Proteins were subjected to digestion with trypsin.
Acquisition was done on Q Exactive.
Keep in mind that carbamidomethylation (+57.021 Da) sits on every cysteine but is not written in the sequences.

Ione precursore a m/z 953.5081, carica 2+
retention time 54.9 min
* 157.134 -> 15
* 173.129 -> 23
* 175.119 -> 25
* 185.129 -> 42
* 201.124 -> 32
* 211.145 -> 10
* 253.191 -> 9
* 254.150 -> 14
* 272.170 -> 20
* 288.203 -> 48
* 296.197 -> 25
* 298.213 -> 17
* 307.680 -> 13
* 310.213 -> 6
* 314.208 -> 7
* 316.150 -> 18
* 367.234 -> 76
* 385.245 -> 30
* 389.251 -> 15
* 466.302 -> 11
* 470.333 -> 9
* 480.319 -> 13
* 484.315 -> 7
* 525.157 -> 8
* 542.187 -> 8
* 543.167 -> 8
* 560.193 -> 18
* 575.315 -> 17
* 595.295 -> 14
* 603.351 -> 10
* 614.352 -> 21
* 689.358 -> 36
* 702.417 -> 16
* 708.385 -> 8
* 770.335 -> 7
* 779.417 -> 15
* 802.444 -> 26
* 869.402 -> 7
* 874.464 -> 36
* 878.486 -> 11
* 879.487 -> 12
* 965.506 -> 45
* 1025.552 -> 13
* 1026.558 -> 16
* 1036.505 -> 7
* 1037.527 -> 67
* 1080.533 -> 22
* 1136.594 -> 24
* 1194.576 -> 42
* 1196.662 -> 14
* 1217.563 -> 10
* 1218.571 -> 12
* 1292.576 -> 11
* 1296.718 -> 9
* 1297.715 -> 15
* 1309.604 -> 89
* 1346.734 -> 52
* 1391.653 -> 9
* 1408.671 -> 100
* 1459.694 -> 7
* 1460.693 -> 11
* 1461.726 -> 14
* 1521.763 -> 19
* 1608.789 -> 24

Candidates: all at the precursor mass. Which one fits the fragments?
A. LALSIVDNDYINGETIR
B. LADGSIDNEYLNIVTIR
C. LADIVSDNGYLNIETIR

Pick A, LALSIVDNDYINGETIR.

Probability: 90%
Assignments: y12+ 1408.671, y11+ 1309.604, b4-H2O+ 367.234, y2+ 288.203, y8+ 965.506, y10+ 1194.576, b2+ 185.129, y6+ 689.358, int. LS 201.124, b4+ 385.245, y7+ 802.444, y1+ 175.119, int. LSI-H2O 296.197, y14+ 1608.789, int. LS-CO 173.129, y9+ 1080.533, y13+ 1521.763, y5+ 575.315, b3+ 298.213, a2+ 157.134, y3+ 389.251, b5-H2O+ 480.319, y11-NH3+ 1292.576, y12-NH3+ 1391.653, int. LSI 314.208